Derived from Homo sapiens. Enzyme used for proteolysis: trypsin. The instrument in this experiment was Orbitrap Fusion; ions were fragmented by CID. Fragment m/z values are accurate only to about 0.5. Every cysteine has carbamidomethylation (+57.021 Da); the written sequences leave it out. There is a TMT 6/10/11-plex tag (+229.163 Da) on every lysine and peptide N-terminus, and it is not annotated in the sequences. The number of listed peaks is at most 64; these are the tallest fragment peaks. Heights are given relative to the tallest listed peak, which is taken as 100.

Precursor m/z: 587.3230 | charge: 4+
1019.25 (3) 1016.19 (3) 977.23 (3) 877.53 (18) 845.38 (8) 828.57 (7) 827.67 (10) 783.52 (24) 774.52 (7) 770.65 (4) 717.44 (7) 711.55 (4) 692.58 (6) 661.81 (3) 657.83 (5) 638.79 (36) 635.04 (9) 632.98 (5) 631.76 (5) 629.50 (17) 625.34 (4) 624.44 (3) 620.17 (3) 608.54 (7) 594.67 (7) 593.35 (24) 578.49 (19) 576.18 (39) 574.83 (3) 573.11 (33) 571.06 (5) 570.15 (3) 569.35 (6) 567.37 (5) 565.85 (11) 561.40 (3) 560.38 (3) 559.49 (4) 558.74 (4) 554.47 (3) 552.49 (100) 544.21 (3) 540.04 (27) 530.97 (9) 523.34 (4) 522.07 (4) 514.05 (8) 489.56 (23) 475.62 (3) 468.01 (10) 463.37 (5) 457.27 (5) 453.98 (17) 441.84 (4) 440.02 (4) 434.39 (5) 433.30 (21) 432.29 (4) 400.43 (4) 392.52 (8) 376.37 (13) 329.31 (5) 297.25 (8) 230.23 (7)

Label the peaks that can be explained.
| m/z | ion |
|---|---|
| 376.37 | y1 +K |
| 433.30 | y2 +G |
| 593.35 | y3 +C |
| 635.04 | y9^2+ |
| 567.37 | b3 +SHL |
| 624.44 | b4 +G |
| 540.04 | b6^2+ +PK |
| 770.65 | b10^2+ |
| 552.49 | b11^3+ +D |
| 877.53 | b12^2+ +V |
| 638.79 | b13^3+ +C |
| 434.39 | y2 isotope |

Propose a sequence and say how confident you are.
SHLGPKPFGCDVCGK
Confidence in the match: 99%

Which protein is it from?
Zinc finger protein 48 (ZNF48, Q96MX3), residues 296 to 310.

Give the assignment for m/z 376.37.
That peak, m/z 376.37, is y1: the last residue (K), charge 1+.